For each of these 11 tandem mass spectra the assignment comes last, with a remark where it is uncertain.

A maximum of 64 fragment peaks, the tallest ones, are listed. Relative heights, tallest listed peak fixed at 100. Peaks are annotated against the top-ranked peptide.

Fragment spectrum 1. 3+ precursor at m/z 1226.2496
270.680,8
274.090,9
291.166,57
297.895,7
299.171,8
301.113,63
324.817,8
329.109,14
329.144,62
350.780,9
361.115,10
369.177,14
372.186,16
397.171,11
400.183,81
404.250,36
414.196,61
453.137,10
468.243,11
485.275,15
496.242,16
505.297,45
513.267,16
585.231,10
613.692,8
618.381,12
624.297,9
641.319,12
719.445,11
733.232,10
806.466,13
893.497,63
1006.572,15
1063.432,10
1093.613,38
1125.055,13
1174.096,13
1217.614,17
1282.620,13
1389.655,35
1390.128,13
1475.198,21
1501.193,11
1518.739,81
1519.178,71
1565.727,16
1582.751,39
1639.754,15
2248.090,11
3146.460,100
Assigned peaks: no assignments
Call: not identified

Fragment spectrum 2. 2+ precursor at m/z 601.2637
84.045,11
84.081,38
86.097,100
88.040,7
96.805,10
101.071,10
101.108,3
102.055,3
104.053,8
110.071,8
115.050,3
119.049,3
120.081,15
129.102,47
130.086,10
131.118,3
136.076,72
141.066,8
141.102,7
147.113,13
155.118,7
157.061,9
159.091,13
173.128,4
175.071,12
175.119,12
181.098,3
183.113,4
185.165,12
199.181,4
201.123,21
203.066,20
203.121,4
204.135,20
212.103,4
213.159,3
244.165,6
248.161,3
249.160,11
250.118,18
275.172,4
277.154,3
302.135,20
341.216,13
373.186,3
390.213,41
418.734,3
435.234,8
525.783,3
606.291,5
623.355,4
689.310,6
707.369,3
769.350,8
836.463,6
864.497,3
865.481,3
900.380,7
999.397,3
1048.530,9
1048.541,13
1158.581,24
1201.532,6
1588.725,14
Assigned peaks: no assignments
Call: not identified

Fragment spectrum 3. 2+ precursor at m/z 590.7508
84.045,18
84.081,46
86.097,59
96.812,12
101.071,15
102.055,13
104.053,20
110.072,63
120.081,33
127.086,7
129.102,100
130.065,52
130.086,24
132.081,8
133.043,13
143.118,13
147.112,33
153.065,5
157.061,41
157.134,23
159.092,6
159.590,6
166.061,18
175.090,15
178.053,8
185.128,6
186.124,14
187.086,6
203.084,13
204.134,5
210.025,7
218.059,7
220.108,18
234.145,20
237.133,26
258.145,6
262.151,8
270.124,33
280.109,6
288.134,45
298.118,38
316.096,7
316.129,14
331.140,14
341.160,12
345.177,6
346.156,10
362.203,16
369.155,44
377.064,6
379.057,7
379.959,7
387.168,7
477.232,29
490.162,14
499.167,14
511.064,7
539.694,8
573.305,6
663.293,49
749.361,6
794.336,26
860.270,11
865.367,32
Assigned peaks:
147.112 y1+ +K
234.145 y2+ +S
362.203 y3+ +Q
477.232 y4+ +N(+0.98)
663.293 y6+ +AD
794.336 y7+ +M
865.367 y8+ +A
316.129 b2+ +EW
387.168 b3+ +A
129.102 y1-H2O+
130.086 y1-NH3+
345.177 y3-NH3+
298.118 b2-H2O+
369.155 b3-H2O+
102.055 a1+
288.134 a2+
84.045 imm. E-H2O
84.081 imm. K-NH3
101.071 imm. Q
104.053 imm. M
159.092 imm. W
Call: EWAMADN(+0.98)QSK, probability 98%

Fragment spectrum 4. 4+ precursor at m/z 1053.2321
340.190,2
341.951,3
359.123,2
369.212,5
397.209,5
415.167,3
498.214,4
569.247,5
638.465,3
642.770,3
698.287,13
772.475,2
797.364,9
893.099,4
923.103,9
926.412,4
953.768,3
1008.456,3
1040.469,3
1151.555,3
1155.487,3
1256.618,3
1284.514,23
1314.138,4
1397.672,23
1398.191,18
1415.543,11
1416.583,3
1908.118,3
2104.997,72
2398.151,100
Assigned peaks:
1040.469 y8+
1151.555 y20++
1256.618 y22++ +LP
1314.138 y23++ +D
1398.191 y25++ +PA
498.214 b4+
569.247 b5+ +A
698.287 b6+ +E
797.364 b7+ +V
926.412 b8+ +E
1155.487 b10+ +ND
1284.514 b11+ +E
642.770 b11++
1415.543 b12+ +M
359.123 internal END
369.212 internal PSLA
397.209 internal PADL
415.167 internal MPAD
Call: SHC(+57.02)IAEVENDEMPADLPSLAADFVESKDVC(+57.02)K(+57.02)NYAEAK, probability 20%; or SHC(+57.02)IAEVENDEMPADLPSLAADFVESKDVC(+57.02)KNYAE(+57.02)AK, probability 5%; or something else, probability 75%
Too few site-determining ions to place the modification firmly.

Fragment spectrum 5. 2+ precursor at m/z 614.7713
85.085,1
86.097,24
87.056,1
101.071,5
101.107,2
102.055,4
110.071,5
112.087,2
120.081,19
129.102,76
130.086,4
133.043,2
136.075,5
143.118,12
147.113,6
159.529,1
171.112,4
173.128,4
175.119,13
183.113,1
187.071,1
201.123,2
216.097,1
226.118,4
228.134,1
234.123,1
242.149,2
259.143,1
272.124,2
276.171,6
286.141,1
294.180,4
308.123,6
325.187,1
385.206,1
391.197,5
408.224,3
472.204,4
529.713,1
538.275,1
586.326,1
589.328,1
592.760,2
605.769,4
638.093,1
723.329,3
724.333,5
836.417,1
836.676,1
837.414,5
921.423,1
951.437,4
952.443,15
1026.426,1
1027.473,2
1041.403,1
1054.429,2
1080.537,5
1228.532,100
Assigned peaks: no assignments
Call: none found

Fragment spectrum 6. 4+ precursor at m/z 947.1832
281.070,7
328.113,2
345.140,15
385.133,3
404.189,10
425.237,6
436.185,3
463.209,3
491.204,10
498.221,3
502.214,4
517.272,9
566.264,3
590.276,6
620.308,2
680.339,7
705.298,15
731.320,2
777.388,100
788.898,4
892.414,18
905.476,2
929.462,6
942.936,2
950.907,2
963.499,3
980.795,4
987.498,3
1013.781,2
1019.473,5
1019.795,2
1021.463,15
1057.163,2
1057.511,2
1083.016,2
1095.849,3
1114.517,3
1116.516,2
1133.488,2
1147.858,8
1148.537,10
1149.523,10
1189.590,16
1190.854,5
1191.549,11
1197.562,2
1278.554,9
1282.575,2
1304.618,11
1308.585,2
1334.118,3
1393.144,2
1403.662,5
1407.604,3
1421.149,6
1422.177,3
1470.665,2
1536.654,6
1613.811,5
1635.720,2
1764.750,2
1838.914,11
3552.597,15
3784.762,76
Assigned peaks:
404.189 y3+ +NDR
517.272 y4+ +L
680.339 y5+ +Y
777.388 y6+ +P
892.414 y7+ +D
1021.463 y8+ +E
1149.523 y9+ +Q
1278.554 y10+ +E
1407.604 y11+ +E
1536.654 y12+ +E
1635.720 y13+ +V
1764.750 y14+ +E
1421.149 y24++
1470.665 y25++ +V
980.795 y25+++
1147.858 y30+++
345.140 b3+ +SQE
731.320 b7+
566.264 y9-H2O++
3552.597 y31-H2O+
328.113 b3-NH3+
1282.575 b13-H2O+
1116.516 b21-H2O++
942.936 precursor-NH3++++
Call: SQETGDLDVGGLQETDKIIEVEEEQEDPYLNDR and a sodium ion in place of a proton (+21.982 Da), position not fixed by the fragments, probability 90%

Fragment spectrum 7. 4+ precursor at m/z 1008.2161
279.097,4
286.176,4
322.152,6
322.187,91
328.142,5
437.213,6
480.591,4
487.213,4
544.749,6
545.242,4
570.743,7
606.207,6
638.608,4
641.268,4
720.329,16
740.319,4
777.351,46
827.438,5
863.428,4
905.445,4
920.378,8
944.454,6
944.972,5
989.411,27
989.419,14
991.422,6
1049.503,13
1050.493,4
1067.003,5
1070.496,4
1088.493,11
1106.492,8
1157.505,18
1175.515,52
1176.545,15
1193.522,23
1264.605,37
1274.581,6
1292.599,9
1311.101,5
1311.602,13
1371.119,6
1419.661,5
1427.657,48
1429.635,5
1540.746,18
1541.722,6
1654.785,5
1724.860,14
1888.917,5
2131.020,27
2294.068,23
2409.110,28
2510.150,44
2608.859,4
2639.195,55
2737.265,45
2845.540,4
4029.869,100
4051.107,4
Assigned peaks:
322.187 y2+ +FR
437.213 y3+ +D
720.329 y6+ +PGE
777.351 y7+ +G
905.445 y8+ +K
1049.503 y10+ +GS
1264.605 y12+ +SQ
1427.657 y13+ +Y
1540.746 y14+ +L
1724.860 y16+ +AL
944.454 y17++ +Y
2131.020 y19+ +DQ
2294.068 y20+ +Y
2409.110 y21+ +D
2510.150 y22+ +T
2639.195 y23+ +E
322.152 b3+ +SPH
920.378 b8+
1106.492 b10+ +SV
1193.522 b11+ +S
1292.599 b12+ +V
1311.101 y23-H2O++
1311.602 y23-NH3++
989.411 b9-H2O+
1088.493 b10-H2O+
544.749 b10-H2O++
1175.515 b11-H2O+
1274.581 b12-H2O+
4029.869 precursor+
279.097 internal DY
286.176 internal VSV
328.142 internal HW(+3.99)
Call: SPHW(+3.99)GSTYSVSVVETDYDQYALLYSQGSKGPGEDFR, probability 80%; or something else, probability 20%

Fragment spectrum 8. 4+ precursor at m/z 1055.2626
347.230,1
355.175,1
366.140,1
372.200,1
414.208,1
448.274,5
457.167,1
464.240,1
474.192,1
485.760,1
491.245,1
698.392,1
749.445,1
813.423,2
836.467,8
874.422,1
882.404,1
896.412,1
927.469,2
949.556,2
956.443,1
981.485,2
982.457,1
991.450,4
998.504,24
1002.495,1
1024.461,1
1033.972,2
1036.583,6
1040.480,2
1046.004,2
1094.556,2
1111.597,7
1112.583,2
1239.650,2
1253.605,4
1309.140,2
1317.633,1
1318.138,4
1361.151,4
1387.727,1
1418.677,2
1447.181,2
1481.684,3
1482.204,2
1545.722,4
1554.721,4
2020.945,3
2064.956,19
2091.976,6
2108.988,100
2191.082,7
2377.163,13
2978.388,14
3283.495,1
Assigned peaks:
347.230 y3+ +LSK
448.274 y4+ +T
749.445 y7+ +STL
836.467 y8+ +S
949.556 y9+ +L
1036.583 y10+ +S
1387.727 y13+ +STY
2191.082 y20+
2377.163 y22+ +SV
1253.605 y23++ +E
1317.633 y24++ +Q
1361.151 y25++ +S
698.392 b5+
813.423 b6+ +D
927.469 b7+ +N
464.240 b7++
998.504 b8+ +A
1111.597 b9+ +L
1239.650 b10+ +Q
1309.140 y24-NH3++
1481.684 y28-NH3++
1545.722 y29-NH3++
981.485 b8-NH3+
491.245 b8-NH3++
1094.556 b9-NH3+
956.443 b17-NH3++
1318.138 y24++ iso1
Call: (+57.02)-VQWKVDNALQSGNSQESVTEQDSKDSTYSLSSTLTLSK, probability 40%; or VQWK(+57.02)VDNALQSGNSQESVTEQDSKDSTYSLSSTLTLSK, probability 30%; or something else, probability 30%
Too few site-determining ions to place the modification firmly.

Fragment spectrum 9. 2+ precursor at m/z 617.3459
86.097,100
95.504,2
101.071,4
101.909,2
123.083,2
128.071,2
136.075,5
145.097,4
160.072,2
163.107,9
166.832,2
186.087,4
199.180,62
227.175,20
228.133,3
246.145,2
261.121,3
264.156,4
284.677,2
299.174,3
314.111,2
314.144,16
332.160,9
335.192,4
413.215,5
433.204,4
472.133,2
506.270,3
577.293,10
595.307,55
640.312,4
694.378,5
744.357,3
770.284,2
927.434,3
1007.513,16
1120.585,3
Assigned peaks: no assignments
Call: no peptide assigned

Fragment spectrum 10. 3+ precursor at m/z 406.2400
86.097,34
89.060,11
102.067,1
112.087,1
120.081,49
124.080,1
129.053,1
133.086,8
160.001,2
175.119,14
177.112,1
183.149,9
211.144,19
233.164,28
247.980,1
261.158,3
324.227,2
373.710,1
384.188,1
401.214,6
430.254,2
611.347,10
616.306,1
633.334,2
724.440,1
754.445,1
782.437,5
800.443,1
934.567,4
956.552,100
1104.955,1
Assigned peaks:
175.119 y1+ +R
633.334 y5+
373.710 y6++ +I
430.254 y7++ +L
956.552 y8+ +P
261.158 b2+ +FI
616.306 y5-NH3+
233.164 a2+
183.149 internal IP-CO
211.144 internal IP
324.227 internal IPL
86.097 imm. L/I
112.087 imm. R-NH3
120.081 imm. F
Call: FIPLIPIPER with a sodium ion in place of a proton (+21.982 Da) (unlocalised), probability 90%

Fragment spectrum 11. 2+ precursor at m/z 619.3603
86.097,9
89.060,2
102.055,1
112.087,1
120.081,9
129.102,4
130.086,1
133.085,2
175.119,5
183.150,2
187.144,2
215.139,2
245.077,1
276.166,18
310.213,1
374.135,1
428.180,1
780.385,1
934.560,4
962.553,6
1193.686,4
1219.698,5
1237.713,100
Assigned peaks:
175.119 y1+ +R
276.166 y2+ +T
215.139 b2+ +IT
962.553 b9+
780.385 y7-NH3+
310.213 b3-H2O+
187.144 a2+
934.560 a9+
1237.713 precursor+
86.097 imm. L/I
112.087 imm. R-NH3
Call: ITLLSALVETR with a sodium ion in place of a proton (+21.982 Da) (unlocalised), probability 40%; or something else, probability 60%

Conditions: Organism: Homo sapiens. CSF 50 ul, RapigestSF denaturation, DTT reduction, IAM alkylation, overnight trypsin digestion, desalting; nanoLC (EASY-nLC 1000) Q Exactive Plus, 120 min gradient, DDA HCD. Proteins were proteolysed with trypsin. Charge deconvolution was applied to those fragments whose charge was readable.